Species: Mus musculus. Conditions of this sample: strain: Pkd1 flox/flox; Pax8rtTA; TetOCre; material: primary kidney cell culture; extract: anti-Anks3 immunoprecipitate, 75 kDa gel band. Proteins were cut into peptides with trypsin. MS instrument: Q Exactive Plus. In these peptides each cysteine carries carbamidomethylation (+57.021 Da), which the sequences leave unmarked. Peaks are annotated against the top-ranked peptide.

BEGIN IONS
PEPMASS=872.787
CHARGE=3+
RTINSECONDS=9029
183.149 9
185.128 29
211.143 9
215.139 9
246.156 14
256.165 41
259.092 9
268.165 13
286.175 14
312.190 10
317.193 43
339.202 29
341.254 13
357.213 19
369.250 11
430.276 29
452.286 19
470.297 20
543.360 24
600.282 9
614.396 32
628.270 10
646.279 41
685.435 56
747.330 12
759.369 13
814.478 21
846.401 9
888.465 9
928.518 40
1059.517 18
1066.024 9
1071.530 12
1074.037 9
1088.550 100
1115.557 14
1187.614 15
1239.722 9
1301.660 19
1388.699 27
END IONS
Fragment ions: y10 (1088.550) | y7 (685.435) | y3 (317.193) | b3 (256.165) | y9 (928.518) | y6 (614.396) | b2 (185.128) | y4 (430.276) | y13 (1388.699) | y5 (543.360) | y8 (814.478) | b5 (470.297) | b5-H2O (452.286) | y12 (1301.660) | int AALT (357.213) | y11 (1187.614) | int ALT (286.175) | y2 (246.156) | a4 (341.254) | int ALT-H2O (268.165) | y10-NH3 (1071.530) | b4 (369.250) | int LTP (312.190) | int LT (215.139) | y21 2+ (1074.037)
Candidate: LAALTPGFTGADISNVCNEAALIAAR
Match confidence: very strong
Modified residues: only the fixed ones
Calculated mass: 2615.3377 Da
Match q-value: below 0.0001
Protein match: Mitochondrial inner membrane m-AAA protease component AFG3L1 (Afg3l1, Q920A7)
Protein's organism: Mus musculus
Neutral mass: 2615.339 Da
Stretches of unproven order: L1-A2, P6-I13, A25-R26